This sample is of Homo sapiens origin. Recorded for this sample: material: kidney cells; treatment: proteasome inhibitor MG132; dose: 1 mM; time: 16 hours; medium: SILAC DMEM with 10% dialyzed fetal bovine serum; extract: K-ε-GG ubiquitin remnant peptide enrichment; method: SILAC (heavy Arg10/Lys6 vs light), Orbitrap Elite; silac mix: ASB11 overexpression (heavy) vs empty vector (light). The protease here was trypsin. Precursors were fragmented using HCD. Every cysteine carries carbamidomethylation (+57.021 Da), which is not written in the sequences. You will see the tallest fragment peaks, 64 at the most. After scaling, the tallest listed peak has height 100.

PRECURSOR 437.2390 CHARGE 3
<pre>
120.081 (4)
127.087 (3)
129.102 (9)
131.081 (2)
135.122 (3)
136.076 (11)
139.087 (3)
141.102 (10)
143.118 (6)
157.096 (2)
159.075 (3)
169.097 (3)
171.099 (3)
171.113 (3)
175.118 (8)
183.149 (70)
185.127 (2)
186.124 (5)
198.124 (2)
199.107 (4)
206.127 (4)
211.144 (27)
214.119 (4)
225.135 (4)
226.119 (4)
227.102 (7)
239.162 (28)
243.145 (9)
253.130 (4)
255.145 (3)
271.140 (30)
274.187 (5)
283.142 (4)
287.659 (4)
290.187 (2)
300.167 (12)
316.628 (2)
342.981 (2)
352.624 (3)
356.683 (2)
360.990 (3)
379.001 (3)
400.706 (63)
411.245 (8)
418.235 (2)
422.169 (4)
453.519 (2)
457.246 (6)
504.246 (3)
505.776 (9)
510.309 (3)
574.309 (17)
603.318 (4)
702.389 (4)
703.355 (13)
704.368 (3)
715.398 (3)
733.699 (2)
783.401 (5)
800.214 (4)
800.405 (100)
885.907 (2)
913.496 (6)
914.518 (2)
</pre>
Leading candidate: GK(gg)PLPEYHVR (0.99)
Monoisotopic mass: 1308.6939 Da | Matched intensity: 65% | Cleavages seen: 9 of 9 | Protein match: DNA-dependent protein kinase catalytic subunit (PRKDC, P78527) | Position in protein: 3709-3718 | Protein's organism: Homo sapiens | Measured neutral mass: 1308.695 Da | Order not fixed by the main ion series: none
Marked peaks: y1 (175.118), y2 (274.187), y3 (411.245), y3++ (206.127), y4 (574.309), y4++ (287.659), y5 (703.355), y6 (800.405), y6++ (400.706), y7 (913.496), y7++ (457.246), y8++ (505.776), y9+++ (418.235), b2 (300.167), b4 (510.309), b2-NH3 (283.142), internal-PL-CO (183.149), internal-PE-CO (199.107), internal-PL (211.144), internal-PE (227.102), imm. Y (136.076), y5 M+1 (704.368)